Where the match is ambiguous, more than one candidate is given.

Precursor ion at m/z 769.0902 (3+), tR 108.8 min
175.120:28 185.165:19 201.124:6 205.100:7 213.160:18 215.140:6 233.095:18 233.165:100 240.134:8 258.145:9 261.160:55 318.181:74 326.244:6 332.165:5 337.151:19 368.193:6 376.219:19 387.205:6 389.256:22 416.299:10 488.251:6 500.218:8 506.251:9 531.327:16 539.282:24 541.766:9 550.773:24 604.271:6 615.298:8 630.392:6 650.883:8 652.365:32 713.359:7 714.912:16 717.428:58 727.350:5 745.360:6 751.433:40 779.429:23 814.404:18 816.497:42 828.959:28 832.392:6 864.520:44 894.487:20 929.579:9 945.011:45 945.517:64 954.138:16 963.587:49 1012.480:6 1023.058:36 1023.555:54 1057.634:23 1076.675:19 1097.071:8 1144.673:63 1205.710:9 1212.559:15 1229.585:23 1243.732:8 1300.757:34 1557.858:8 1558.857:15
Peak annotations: y1 at 175.120 | int LV-CO at 185.165 | int VT at 201.124 | int TM-CO at 205.100 | int LV at 213.160 | int TM at 233.095 | a2 at 233.165 | int GVT-H2O at 240.134 | int GVT at 258.145 | b2 at 261.160 | b3 at 318.181 | int VTM at 332.165 | y3 at 416.299 | y4 at 531.327 | y5 at 630.392 | y12 2+ at 650.883 | y13 2+ at 714.912 | y6 at 717.428 | y14 2+ at 779.429 | y7 at 816.497 | y16 2+ at 894.487 | y8 at 929.579 | y17 2+ at 945.011 | y17 2+ M+1 at 945.517 | y19 2+ at 1023.058 | y19 2+ M+1 at 1023.555 | y9 at 1057.634 | y10 at 1144.673 | y11 at 1243.732 | y12 at 1300.757 | y14 at 1557.858 | y14 M+1 at 1558.857
Interpretation: LFGVTMVEQGVSQLVSVDLKR
Probability: 0.99
Elemental formula: C102H173N27O31S | Mass error: -1.0 ppm | Intensity explained: 64% | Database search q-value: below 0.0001 | Taxon: Paracoccus denitrificans | Stretches of unproven order: L1-F2, M6-V7, L19-K20
Probable second peptide in the scan: QPQYSPLTNAEIVIVIYAGTK/3 at m/z 769.09, with y4 at 376.219 | y5 at 539.282 | b5 at 604.271 | y6 at 652.365 | y7 at 751.433 | b7 at 814.404 | y8 at 864.520 | y9 at 963.587 | y10 at 1076.675 | y11 at 1205.710 | b11 at 1229.585

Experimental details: The sample was sourced from Paracoccus denitrificans SD1. The protease here was trypsin. Acquired on Orbitrap Exploris 480 with HCD.